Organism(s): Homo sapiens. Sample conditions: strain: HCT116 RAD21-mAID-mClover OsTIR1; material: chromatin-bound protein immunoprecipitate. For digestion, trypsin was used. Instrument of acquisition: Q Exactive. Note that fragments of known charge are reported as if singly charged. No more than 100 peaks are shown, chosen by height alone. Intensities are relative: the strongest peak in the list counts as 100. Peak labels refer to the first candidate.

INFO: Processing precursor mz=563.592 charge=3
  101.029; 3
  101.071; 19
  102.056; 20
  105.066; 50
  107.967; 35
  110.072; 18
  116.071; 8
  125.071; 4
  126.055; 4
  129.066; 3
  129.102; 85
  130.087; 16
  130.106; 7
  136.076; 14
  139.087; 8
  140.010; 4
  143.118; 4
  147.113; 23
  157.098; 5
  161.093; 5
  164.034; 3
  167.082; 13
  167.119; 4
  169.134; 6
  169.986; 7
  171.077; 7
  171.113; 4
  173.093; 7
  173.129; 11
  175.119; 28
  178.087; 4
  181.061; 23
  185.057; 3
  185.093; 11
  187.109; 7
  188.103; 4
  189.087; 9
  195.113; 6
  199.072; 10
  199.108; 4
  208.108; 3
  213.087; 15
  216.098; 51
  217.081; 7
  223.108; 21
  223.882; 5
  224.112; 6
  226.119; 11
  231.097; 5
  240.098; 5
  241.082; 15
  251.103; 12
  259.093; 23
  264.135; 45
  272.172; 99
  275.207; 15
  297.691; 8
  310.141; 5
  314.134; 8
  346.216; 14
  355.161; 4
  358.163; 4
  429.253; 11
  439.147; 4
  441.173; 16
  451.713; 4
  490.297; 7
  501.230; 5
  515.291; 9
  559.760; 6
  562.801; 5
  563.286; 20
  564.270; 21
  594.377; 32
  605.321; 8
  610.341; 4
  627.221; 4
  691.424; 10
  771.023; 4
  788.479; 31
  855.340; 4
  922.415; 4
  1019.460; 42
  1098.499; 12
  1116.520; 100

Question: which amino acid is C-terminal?
The residue is lysine (K).

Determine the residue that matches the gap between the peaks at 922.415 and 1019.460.
It works out to 97.045, which fits proline (P) (residue mass 97.053).

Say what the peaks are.
101.071 (immonium Q), 102.056 (immonium E), 116.071 (y2-NH3++), 129.102 (y1-H2O), 130.087 (y1-NH3), 130.106 (y1-H2O isotope), 147.113 (y1), 188.103 (a2), 199.072 (b2-NH3), 216.098 (b2), 310.141 (PPD internal), 358.163 (EEV internal), 490.297 (y4), 501.230 (y9-H2O++), 605.321 (y5), 922.415 (y8), 1019.460 (y9), 1098.499 (y10-H2O), 1116.520 (y10)

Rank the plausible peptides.
SQEEVPPDSDDNKTK
Confidence in the match: near certain
Close rivals: -

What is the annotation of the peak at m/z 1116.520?
The annotation at m/z 1116.520 is y10, which stands for the last 10 residues (PPDSDDNKTK), charge 1+.